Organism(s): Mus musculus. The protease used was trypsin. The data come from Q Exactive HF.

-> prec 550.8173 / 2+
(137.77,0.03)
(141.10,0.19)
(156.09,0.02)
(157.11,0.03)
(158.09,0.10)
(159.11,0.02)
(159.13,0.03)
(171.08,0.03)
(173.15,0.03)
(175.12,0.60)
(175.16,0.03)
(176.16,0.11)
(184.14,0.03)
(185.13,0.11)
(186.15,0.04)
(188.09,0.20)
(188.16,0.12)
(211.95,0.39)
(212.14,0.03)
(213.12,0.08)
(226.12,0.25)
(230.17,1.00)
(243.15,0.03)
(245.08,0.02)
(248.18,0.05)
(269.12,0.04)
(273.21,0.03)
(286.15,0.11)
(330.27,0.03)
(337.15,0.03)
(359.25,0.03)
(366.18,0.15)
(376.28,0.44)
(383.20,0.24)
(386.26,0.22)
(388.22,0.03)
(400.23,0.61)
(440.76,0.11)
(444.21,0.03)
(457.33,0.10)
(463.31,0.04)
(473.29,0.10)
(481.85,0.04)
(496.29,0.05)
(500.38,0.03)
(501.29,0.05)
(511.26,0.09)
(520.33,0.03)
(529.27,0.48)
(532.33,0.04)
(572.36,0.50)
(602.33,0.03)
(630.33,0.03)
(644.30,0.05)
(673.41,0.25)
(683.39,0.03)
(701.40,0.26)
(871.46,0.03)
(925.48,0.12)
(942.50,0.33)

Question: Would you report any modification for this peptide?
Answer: Affirmative: a TMT 6/10/11-plex tag on K2.

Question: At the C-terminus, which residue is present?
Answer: Residue: arginine (R).

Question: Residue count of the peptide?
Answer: A total of 7 residues.

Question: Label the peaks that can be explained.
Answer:
ion	m/z
y1+ +R	175.12
y3+ +PQ	400.23
y4+ +E	529.27
y5+ +D	644.30
y6++ +K[TMT6plex]	501.29
b2+ +VK[TMT6plex]	457.33
b3+ +D	572.36
b4+ +E	701.40
y1-H2O+	157.11
y1-NH3+	158.09
y2-NH3+	286.15
y3-NH3+	383.20
y4-H2O+	511.26
b4-H2O+	683.39
a4+	673.41
internal K[TMT6plex]DE	602.33
cleaved tag	230.17

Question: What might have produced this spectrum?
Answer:
- VK[TMT6plex]DEPQR, near certain, 98%

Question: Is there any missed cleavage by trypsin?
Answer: 1, located after K2.

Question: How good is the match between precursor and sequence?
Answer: The error is +1.1 ppm, given a calculated m/z of 550.8167.

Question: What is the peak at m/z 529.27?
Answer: m/z 529.27 represents y4+, namely the last 4 residues (EPQR), charge 1+.